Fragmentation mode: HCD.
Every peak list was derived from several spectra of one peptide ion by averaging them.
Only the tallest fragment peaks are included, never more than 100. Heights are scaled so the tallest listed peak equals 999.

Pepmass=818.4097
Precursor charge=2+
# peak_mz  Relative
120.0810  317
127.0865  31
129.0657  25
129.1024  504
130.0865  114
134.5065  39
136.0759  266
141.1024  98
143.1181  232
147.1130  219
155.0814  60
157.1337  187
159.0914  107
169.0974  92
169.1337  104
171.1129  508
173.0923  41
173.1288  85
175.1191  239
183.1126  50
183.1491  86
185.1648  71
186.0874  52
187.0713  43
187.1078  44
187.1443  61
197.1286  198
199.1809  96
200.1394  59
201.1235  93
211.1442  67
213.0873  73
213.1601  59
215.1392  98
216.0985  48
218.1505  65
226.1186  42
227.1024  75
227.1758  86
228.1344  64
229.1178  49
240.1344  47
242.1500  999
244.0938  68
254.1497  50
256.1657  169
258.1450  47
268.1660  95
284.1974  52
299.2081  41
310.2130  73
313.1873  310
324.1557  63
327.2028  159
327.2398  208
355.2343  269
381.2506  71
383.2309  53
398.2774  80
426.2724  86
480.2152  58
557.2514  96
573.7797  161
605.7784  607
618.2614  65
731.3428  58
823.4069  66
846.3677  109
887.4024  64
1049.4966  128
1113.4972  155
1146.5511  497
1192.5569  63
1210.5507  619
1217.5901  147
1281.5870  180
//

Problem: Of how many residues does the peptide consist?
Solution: 15 amino acid residues.

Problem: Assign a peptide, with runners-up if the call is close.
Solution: AVAIAPPEMYIDM(ox)AK
Reliability: 85%
Runners-up: AVAIAPPEM(ox)YIDMAK [10%]
Positional isomers that this scan does not fully resolve.

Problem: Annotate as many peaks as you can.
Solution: 129.1024 y1-H2O, 130.0865 y1-NH3, 136.0759 Imm-Y, 141.1024 internal-AP-CO, 143.1181 a2, 147.1130 y1, 169.0974 internal-AP, 171.1129 b2, 200.1394 y2-H2O, 201.1235 y2-NH3, 218.1505 y2, 227.1024 internal-PE, 229.1178 internal-ID, 242.1500 b3, 256.1657 internal-AIA, 284.1974 internal-VAI, 324.1557 internal-PPE, 327.2398 a4, 355.2343 b4, 398.2774 a5, 426.2724 b5, 480.2152 y4, 557.2514 y9(2+), 573.7797 y10-CH4SO(2+), 605.7784 y10(2+), 618.2614 internal-PPEMY, 731.3428 internal-PPEMYI, 823.4069 y7-CH4SO, 887.4024 y7, 1049.4966 y9-CH4SO, 1113.4972 y9, 1146.5511 y10-CH4SO, 1210.5507 y10, 1217.5901 y11-CH4SO, 1281.5870 y11

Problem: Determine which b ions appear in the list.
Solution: b2, b3, b4 and b5.